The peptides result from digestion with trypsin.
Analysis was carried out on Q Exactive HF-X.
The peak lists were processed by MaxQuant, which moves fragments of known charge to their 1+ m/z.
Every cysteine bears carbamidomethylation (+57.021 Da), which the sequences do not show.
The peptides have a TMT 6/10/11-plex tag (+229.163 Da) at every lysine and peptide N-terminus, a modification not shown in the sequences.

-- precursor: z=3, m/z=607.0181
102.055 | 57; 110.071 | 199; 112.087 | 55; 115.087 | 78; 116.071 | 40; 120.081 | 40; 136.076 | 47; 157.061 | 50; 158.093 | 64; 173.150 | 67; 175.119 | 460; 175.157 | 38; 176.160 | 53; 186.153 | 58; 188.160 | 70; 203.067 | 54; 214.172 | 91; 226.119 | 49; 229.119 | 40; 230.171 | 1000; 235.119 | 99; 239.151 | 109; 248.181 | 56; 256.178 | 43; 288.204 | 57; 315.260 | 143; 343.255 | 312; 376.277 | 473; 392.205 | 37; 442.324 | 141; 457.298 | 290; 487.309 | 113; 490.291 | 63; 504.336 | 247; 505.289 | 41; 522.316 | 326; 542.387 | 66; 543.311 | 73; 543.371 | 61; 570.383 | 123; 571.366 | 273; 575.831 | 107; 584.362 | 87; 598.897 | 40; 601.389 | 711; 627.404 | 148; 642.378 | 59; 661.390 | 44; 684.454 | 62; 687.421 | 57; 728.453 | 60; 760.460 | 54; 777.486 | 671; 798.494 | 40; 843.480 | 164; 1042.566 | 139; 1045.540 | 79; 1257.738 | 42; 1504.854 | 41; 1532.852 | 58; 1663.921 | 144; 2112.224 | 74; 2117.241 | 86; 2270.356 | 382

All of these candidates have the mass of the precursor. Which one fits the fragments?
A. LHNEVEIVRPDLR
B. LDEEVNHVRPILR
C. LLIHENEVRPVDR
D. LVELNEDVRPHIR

D, LVELNEDVRPHIR.

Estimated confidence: 99%
Interpreted peaks: 102.055 (immonium E); 110.071 (immonium H); 112.087 (immonium R-NH3); 158.093 (y1-NH3+); 175.119 (y1+); 230.171 (intact tag); 288.204 (y2+); 315.260 (a1+); 343.255 (b1+); 442.324 (b2+); 490.291 (int VRPH); 505.289 (y4-NH3+); 522.316 (y4+); 543.371 (a3+); 571.366 (b3+); 661.390 (y5-NH3+); 684.454 (b4+); 760.460 (y6-NH3+); 777.486 (y6+); 798.494 (b5+); 1042.566 (b7+)